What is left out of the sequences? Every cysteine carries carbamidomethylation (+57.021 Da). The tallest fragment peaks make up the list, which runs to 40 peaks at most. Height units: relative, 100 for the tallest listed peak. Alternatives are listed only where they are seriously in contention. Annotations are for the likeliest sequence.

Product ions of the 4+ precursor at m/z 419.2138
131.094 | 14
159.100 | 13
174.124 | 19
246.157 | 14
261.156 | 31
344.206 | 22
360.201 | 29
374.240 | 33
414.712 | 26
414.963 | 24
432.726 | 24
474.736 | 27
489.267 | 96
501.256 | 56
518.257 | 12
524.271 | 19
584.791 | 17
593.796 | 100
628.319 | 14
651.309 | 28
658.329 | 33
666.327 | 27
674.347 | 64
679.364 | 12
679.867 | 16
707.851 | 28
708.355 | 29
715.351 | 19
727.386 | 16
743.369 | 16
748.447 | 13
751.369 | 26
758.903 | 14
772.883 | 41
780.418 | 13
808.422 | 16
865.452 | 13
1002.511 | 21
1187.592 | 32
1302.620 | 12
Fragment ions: z1 +K = 131.09 | z9^2+ = 501.26 | z11^2+ +NA = 593.80 | z12^2+ +D = 651.31 | z13^2+ +L = 707.85 | c2 +KD = 261.16 | c3 +L = 374.24 | c4 +D = 489.27 | c6 +NA = 674.35 | c14^2+ = 772.88 | z9+H = 1002.51 | z11+H = 1187.59 | z12+H = 1302.62 | z13^2+ isotope = 708.36
Plausible peptides:
#1 KDLDNAEEKADALNK, 0.90
Intensity explained: 54%
Cleavages seen: 5 of 14
Protein: Rab GTPase-activating protein 1 (Rabgap1, A2AWA9)
Position in protein: 867-881
Neutral mass: 1672.826 Da
Order not shown by the fragments: K1-D2, N5-A6, E7-N14

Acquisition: Species of origin: Mus musculus. Synaptosomes cross-linked with 1 mM DSSO, urea denaturation, DTT/iodoacetamide, Lys-C and trypsin digestion, C18 desalting, SCX fractionation; C18 reversed-phase LC, Orbitrap Fusion CID-MS2-MS3-ETD-MS2. Sample details: material: hippocampal synaptosomes; treatment: DSSO cross-linking. Protein digestion was performed with trypsin. Spectra were acquired by ETD fragmentation; the instrument was LTQ Orbitrap.